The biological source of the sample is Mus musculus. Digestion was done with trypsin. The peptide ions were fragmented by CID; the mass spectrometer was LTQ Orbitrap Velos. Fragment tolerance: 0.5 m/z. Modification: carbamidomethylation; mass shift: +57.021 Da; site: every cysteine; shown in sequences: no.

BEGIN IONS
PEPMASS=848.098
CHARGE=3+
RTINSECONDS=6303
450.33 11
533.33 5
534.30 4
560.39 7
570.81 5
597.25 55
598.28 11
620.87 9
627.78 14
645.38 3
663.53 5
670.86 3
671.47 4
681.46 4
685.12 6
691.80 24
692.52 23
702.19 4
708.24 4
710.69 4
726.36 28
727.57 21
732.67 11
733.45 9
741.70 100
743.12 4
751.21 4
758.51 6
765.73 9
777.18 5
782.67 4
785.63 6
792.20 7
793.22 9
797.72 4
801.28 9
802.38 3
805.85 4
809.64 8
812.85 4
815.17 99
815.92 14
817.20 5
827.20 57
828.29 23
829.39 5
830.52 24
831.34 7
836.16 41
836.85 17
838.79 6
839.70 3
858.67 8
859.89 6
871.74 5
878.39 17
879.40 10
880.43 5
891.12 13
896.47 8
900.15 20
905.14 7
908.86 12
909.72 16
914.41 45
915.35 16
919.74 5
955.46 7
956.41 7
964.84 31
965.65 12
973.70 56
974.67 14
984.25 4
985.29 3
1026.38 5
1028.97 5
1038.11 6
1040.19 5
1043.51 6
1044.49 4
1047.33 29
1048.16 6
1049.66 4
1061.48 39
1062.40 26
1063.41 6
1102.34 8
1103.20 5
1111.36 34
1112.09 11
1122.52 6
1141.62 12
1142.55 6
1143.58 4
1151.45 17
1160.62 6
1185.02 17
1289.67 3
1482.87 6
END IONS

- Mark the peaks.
  597.25,y4
726.36,y5 +E
827.20,y6 +T
914.41,y7 +S
1061.48,y8 +F
1160.62,y9 +V
1289.67,y10 +E
758.51,y12(2+) +LL
1151.45,y19(2+)
570.81,b10(2+)
691.80,b12(2+) +LE
741.70,b13(2+) +V
815.17,b14(2+) +F
908.86,b16(2+) +ST
973.70,b17(2+) +E
1047.33,b18(2+) +F
1111.36,b19(2+) +Q
1185.02,b20(2+) +M(ox)
896.47,y7-H2O
1043.51,y8-H2O
900.15,b16-H2O(2+)
598.28,y4+i
828.29,y6+i
915.35,y7+i
1062.40,y8+i

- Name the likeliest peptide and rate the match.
  LQGFQARPELLEVFSTEFQM(ox)R
P(correct): 0.99

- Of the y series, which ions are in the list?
  y4, y5, y6, y7, y8, y9, y10, y12 and y19.

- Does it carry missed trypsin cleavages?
  Missed sites: 0.

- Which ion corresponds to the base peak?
  The peak at m/z 741.70 is b13(2+): the first 13 residues (LQGFQARPELLEV), charge 2+.